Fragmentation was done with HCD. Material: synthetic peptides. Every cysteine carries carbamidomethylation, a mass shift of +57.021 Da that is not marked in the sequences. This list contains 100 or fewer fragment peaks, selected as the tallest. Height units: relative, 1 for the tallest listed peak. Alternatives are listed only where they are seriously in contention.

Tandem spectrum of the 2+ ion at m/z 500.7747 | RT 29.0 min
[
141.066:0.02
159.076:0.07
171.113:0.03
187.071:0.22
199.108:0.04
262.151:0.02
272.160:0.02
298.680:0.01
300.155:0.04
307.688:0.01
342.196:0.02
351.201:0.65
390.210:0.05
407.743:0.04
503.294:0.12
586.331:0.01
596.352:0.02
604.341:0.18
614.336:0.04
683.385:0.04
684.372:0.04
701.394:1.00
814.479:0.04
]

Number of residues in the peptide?
It has 9 residues.

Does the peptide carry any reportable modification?
Negative.

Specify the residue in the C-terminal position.
Residue: serine (S).

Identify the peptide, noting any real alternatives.
GEIPTLQRS
Confidence in the match: firm, 99%

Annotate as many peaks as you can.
{"159.076": "a2", "171.113": "int PT-CO", "187.071": "b2", "199.108": "int PT", "262.151": "y2", "272.160": "a3", "300.155": "b3", "342.196": "y6-H2O²⁺", "351.201": "y6²⁺", "390.210": "y3", "407.743": "y7²⁺", "503.294": "y4", "586.331": "y5-H2O", "596.352": "int PTLQR", "604.341": "y5", "683.385": "y6-H2O", "684.372": "y6-NH3", "701.394": "y6", "814.479": "y7"}